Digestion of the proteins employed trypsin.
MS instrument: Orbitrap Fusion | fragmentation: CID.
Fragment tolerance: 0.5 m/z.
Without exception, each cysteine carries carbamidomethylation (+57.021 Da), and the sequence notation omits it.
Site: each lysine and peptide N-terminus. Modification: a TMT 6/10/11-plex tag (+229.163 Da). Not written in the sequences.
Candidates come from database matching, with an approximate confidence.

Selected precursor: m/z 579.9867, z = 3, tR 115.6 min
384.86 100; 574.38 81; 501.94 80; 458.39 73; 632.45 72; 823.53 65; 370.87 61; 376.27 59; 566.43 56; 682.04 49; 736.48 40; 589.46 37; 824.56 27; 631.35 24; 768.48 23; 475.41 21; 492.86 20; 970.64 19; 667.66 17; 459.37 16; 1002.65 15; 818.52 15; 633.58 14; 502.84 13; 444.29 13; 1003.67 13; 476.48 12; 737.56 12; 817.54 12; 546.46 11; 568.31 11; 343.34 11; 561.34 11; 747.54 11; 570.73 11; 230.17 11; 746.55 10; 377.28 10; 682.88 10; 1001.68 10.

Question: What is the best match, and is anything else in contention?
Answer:
1. SGAWHFSFNVK (prob. 0.99)

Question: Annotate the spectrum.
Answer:
b5^2+: 384.86
precursor-H2O^3+: 574.38
b7^2+: 501.94
b6^2+: 458.39
b9^2+: 632.45
y5: 823.53
y1: 376.27
b8-H2O^2+: 566.43
b10^2+: 682.04
y4: 736.48
y3: 589.46
y5 isotope: 824.56
b4: 631.35
b5: 768.48
y2: 475.41
b7-H2O^2+: 492.86
y6: 970.64
b7: 1002.65
y4 isotope: 737.56
y1 isotope: 377.28